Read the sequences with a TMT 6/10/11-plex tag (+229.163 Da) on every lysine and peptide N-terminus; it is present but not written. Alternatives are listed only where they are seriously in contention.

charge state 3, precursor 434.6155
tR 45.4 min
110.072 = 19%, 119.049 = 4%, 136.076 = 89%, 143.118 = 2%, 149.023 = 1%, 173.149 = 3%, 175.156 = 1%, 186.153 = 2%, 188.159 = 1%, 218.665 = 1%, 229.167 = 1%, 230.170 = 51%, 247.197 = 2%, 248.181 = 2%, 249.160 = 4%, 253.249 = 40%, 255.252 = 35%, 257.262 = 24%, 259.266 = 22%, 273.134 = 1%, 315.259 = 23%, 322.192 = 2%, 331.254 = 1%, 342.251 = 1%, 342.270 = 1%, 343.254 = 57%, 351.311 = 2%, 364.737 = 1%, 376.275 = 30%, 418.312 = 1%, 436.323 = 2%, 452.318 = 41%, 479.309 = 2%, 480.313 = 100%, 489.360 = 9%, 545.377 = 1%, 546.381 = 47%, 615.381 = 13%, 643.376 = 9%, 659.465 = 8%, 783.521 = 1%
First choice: IHYIGLK - 35% / LHYLGLK - 30% / IHYLGLK - 30%
Neutral mass: 1300.825 Da
Interpreted peaks (first sequence):
110.072 = 19% [immonium H], 119.049 = 4% [unassigned], 136.076 = 89% [immonium Y], 143.118 = 2% [unassigned], 149.023 = 1% [unassigned], 173.149 = 3% [unassigned], 175.156 = 1% [unassigned], 186.153 = 2% [unassigned], 188.159 = 1% [unassigned], 218.665 = 1% [unassigned], 229.167 = 1% [unassigned], 230.170 = 51% [intact tag], 247.197 = 2% [unassigned], 248.181 = 2% [unassigned], 249.160 = 4% [unassigned], 253.249 = 40% [unassigned], 255.252 = 35% [unassigned], 257.262 = 24% [unassigned], 259.266 = 22% [unassigned], 273.134 = 1% [unassigned], 315.259 = 23% [a1], 322.192 = 2% [b3^2+], 331.254 = 1% [unassigned], 342.251 = 1% [unassigned], 342.270 = 1% [unassigned], 343.254 = 57% [b1], 351.311 = 2% [unassigned], 364.737 = 1% [unassigned], 376.275 = 30% [y1], 418.312 = 1% [unassigned], 436.323 = 2% [unassigned], 452.318 = 41% [a2], 479.309 = 2% [unassigned], 480.313 = 100% [b2], 489.360 = 9% [y2], 545.377 = 1% [unassigned], 546.381 = 47% [y3], 615.381 = 13% [a3], 643.376 = 9% [b3], 659.465 = 8% [y4], 783.521 = 1% [unassigned]

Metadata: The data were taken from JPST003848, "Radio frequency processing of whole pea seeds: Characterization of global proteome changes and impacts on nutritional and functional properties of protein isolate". The origin of the sample is Lathyrus oleraceus subsp. oleraceus. Experimental condition: material: seed protein isolate. The digest was prepared with trypsin. Measured on Q Exactive.